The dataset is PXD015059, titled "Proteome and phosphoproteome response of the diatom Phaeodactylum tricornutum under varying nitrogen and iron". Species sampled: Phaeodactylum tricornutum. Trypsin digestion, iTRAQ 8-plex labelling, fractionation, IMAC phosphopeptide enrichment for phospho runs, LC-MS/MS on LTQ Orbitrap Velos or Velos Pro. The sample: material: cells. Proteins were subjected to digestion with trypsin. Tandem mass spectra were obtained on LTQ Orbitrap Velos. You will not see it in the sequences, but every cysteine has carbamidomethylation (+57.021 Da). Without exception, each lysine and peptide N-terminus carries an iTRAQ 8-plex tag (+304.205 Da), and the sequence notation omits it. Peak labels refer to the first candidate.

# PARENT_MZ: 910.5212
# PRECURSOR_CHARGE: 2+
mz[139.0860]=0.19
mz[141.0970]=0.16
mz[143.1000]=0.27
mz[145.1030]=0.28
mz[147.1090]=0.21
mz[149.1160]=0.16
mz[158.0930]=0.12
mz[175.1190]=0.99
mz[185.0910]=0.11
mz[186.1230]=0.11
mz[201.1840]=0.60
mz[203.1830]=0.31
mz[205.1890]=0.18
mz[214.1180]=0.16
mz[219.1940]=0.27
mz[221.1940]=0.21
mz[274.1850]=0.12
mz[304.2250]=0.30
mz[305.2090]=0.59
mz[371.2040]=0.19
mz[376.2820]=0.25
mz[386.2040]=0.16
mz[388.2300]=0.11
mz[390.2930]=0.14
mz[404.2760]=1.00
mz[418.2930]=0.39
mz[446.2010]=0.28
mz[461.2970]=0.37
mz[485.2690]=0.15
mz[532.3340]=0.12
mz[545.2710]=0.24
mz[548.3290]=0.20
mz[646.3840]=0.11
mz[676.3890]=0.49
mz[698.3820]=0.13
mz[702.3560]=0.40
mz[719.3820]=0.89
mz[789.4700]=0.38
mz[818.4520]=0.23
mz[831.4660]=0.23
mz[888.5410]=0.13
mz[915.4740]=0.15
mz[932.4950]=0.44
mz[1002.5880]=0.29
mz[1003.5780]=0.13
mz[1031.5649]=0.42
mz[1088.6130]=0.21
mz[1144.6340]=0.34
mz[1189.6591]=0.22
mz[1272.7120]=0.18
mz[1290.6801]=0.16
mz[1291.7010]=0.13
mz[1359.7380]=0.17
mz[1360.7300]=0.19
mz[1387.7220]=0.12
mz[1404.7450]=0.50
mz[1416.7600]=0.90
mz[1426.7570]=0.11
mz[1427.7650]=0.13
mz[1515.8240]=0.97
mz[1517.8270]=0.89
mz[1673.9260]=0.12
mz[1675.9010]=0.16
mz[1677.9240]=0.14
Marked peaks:
175.1190: y1 +R
274.1850: y2 +V
388.2300: y3 +N
719.3820: y6 +PSF
818.4520: y7 +V
932.4950: y8 +N
1031.5649: y9 +V
1144.6340: y10 +L
1272.7120: y11 +Q
1359.7380: y12 +S
1416.7600: y13 +G
404.2760: b1 +V
461.2970: b2 +G
548.3290: b3 +S
676.3890: b4 +Q
789.4700: b5 +L
888.5410: b6 +V
1002.5880: b7 +N
158.0930: y1-17
371.2040: y3-17
702.3560: y6-17
915.4740: y8-17
376.2820: a1
185.0910: int. PS
186.1230: int. VN-28
214.1180: int. VN
386.2040: int. GSQL
446.2010: int. PSFN
545.2710: int. PSFNV
1360.7300: y12+i
Match: VGSQLVNVPSFNVR
Confidence: near certain
Next best: none
Monoisotopic mass: 1819.0259 Da; Matched intensity: 53%; From protein: Small ribosomal subunit protein uS4 N-terminal domain-containing protein (PTTT1_LOCUS29513, A0A8J9X856); Taxon: Phaeodactylum tricornutum; Precursor neutral mass: 1819.028 Da